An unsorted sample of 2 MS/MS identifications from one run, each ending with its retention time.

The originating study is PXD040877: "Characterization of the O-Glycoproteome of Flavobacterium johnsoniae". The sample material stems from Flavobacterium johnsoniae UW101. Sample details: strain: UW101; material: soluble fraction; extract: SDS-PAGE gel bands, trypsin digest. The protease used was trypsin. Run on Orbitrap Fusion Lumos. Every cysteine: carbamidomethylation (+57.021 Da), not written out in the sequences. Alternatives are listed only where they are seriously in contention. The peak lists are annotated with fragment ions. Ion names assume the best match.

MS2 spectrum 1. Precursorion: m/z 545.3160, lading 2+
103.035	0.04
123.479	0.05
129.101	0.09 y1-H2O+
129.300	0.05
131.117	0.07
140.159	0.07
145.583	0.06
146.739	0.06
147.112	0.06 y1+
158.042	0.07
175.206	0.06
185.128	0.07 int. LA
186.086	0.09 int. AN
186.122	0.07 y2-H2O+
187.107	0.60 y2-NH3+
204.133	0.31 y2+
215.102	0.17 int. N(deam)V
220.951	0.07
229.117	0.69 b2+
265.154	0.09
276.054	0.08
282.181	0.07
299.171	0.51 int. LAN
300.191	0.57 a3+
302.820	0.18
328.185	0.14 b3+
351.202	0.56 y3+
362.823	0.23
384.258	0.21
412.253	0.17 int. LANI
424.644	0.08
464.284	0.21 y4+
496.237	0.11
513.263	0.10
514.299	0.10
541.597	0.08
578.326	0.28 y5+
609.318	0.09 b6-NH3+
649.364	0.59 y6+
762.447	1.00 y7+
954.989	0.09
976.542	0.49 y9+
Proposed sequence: LN(deam)VLANIFGK - very high, 99%
Elution time: 44.3 minutes

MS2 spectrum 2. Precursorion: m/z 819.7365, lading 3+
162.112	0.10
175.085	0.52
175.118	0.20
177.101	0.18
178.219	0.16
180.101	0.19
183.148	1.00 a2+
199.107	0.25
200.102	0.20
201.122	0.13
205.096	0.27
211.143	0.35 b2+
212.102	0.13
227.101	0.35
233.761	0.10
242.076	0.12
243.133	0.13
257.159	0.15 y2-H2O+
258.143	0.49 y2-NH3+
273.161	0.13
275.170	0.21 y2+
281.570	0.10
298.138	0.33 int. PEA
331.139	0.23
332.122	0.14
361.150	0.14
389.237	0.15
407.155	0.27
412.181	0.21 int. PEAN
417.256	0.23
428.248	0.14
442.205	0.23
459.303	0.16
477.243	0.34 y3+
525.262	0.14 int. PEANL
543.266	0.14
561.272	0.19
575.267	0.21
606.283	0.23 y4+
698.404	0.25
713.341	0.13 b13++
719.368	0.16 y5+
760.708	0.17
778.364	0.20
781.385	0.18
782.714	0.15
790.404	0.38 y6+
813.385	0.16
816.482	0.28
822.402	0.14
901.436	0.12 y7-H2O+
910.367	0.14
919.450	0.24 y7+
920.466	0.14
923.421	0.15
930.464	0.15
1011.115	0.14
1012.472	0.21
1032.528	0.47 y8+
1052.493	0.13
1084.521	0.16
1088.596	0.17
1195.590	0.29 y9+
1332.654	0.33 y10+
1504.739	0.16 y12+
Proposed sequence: LPPEANLM(ox)ATAHYLEALEW(ox)QK - high, 85% / anything else - very low, 15%
Elution time: 40.5 minutes